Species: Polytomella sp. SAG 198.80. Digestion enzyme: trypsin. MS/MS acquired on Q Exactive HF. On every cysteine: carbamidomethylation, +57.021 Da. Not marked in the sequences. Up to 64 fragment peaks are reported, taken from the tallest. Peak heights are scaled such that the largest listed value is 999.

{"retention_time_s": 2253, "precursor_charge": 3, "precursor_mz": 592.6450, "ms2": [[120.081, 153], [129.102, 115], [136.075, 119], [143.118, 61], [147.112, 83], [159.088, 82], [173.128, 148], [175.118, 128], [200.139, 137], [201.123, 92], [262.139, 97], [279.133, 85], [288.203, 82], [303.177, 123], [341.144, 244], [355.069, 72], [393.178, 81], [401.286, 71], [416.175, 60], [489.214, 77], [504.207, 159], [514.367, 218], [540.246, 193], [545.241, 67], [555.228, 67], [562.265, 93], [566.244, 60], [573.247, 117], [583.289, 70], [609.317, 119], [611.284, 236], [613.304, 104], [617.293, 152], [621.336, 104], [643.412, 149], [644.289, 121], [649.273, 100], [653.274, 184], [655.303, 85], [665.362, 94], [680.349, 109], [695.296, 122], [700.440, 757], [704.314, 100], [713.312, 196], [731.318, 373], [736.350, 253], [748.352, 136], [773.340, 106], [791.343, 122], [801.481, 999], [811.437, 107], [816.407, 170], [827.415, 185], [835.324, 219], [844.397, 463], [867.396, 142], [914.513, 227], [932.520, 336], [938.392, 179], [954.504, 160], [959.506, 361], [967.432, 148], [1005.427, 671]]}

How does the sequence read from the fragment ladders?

Converting the precursor at m/z 592.6450 (3+) to neutral mass gives 1774.913 Da.

y fragments, read from the C-terminus, starting with one water and one proton (19.018):
y1 175.118: +156.100 = R
y2 288.203: +113.085 = L/I
y3 401.286: +113.083 = L/I
y4 514.367: +113.081 = L/I
y5 643.412: +129.045 = E
y6 700.440: +57.028 = G
y7 801.481: +101.041 = T
y8 932.520: +131.039 = M
Last y ion to whole peptide (MH+): 843.40 = residues not identified by this step

The b ladder begins at 1.007 (a proton) and is read from the N-terminus:
b(n) 573.247: +572.240 = residues not identified by this step
b(n) 644.289: +71.042 = A
b(n) 731.318: +87.029 = S
b(n) 844.397: +113.079 = L/I

The steps fix {572.240}ASLMTGELLLR, where a mass stands for residues that they leave open. Read L as L or I.

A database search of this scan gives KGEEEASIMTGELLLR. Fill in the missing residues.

572.240: KGEEE, 572.244 by calculation
The whole peptide comes to 1774.913 Da, against 1774.913 measured.

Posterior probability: 99%
Assignments:
m/z 175.118: y1
m/z 288.203: y2
m/z 401.286: y3
m/z 514.367: y4
m/z 573.247: b5
m/z 643.412: y5
m/z 644.289: b6
m/z 700.440: y6
m/z 713.312: b7-18
m/z 731.318: b7
m/z 736.350: b14-17^2+
m/z 801.481: y7
m/z 816.407: a8
m/z 844.397: b8
m/z 914.513: y8-18
m/z 932.520: y8